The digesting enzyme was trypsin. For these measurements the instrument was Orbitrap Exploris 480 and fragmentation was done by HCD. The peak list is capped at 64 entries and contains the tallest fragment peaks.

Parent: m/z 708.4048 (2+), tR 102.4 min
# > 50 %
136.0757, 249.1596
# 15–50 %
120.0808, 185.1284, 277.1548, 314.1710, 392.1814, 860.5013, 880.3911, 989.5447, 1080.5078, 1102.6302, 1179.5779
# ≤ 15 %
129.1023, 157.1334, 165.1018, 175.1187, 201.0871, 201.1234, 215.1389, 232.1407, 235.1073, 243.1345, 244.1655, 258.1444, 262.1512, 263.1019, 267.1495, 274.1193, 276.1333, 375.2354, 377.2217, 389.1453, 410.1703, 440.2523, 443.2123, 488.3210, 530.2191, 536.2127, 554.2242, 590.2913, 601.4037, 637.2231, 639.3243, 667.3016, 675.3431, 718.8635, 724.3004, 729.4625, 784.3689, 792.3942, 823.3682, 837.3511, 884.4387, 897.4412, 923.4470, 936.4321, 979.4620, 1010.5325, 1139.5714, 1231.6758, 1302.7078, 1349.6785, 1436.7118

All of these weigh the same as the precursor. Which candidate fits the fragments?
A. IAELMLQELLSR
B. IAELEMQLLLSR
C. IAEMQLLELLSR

It is B, IAELEMQLLLSR. Matched b and y ions by option: 10 for A, 13 for B and 9 for C.

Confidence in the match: 0.99
Annotation:
175.1187 → y1
262.1512 → y2
375.2354 → y3
488.3210 → y4
601.4037 → y5
729.4625 → y6
860.5013 → y7
989.5447 → y8
1102.6302 → y9
1231.6758 → y10
1302.7078 → y11
185.1284 → b2
314.1710 → b3
157.1334 → a2
443.2123 → int(AELE)